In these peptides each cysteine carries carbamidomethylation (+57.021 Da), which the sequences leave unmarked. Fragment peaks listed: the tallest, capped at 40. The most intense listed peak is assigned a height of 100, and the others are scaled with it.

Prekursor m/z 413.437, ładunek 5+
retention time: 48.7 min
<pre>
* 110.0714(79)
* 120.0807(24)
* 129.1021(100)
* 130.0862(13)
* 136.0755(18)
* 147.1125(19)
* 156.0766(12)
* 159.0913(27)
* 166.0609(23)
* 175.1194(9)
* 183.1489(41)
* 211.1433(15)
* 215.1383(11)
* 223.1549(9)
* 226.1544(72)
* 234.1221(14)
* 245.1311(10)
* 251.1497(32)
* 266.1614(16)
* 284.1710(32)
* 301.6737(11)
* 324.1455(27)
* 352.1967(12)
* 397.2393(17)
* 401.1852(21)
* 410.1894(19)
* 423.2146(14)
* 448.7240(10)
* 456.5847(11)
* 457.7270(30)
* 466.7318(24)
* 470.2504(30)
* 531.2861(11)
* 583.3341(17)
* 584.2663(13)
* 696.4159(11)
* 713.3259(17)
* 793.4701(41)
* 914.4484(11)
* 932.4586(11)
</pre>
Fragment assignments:
147.1125 y1
284.1710 y2
470.2504 y3
583.3341 y4
696.4159 y5
793.4701 y6
397.2393 y6(2+)
251.1497 b2
352.1967 b3
301.6737 b5(2+)
423.2146 b8(2+)
932.4586 b9
466.7318 b9(2+)
456.5847 b13(3+)
129.1021 y1-H2O
130.0862 y1-NH3
266.1614 y2-H2O
914.4484 b9-H2O
457.7270 b9-H2O(2+)
223.1549 a2
183.1489 int(LP-CO)
211.1433 int(LP)
215.1383 int(TI)
226.1544 int(PK)
324.1455 int(WH)
110.0714 H immonium
159.0913 W immonium
Plausible peptides:
- IHTIHAN[Deamidated]GSLPKPILWHK, probability 99%
Modifications: deamidation on N7
Molecular formula: C97H151N27O23
Monoisotopic mass: 2062.1476 Da
Explained intensity: 78%
From protein: Ethanolamine kinase 2 (ETNK2, Q9NVF9)
Organism: Homo sapiens
Order not shown by the fragments: I1-H2, I4-H5, A6-G8, L10-K12

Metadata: The material is from Homo sapiens. The proteins had been digested by trypsin. Fragmentation: HCD.